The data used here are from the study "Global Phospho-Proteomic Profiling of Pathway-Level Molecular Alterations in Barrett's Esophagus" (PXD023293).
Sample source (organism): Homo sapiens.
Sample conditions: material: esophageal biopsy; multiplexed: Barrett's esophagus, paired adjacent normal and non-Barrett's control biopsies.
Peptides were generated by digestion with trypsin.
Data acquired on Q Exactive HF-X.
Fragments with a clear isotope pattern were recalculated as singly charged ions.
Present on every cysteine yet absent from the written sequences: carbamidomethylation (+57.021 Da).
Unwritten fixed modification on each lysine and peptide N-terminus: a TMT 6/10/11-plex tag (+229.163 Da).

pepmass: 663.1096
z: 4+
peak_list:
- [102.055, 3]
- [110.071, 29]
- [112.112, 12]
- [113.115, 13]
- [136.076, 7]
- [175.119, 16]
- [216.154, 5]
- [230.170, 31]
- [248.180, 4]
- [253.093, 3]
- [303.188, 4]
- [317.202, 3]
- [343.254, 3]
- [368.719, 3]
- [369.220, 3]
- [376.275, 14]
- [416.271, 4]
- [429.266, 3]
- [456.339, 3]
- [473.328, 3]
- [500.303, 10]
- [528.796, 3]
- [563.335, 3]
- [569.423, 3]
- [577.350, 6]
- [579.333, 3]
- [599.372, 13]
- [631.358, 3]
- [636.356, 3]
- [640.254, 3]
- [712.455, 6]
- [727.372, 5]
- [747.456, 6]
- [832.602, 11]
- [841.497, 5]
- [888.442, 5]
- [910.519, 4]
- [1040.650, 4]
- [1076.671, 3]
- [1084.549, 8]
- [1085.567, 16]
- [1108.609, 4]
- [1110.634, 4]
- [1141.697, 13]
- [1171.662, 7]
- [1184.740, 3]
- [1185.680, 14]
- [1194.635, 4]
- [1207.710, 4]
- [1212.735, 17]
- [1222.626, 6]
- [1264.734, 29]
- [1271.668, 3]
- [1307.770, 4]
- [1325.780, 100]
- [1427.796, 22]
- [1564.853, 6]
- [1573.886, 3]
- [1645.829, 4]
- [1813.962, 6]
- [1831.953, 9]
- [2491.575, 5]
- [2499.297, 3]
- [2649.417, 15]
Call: AQAVLEEDHYGMEDVKK
Estimated probability: 99%
Modifications: only the fixed ones | Formula: C108[13C]12H192N25[15N]3O36S | Bond coverage: 12 of 16 | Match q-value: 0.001 | Protein match: Lon protease homolog, mitochondrial (LONP1, P36776) | Location: 483-499 | Taxon: Homo sapiens | Residues the ladder does not order: A1-Q2, E7-D8, E13-D14, V15-K16
Peak assignments:
tag ion	230.170
Imm-H	110.071
y7	1264.734
y8	1427.796
b8	1085.567
p	2649.417
y1	376.275
b4	599.372
y3	832.602
b3	500.303
Imm-Y	136.076
y9	1564.853
b5	712.455
b9	1222.626
b6	841.497
y6	1207.710
a9	1194.635
Imm-E	102.055
b2	429.266
y5	1076.671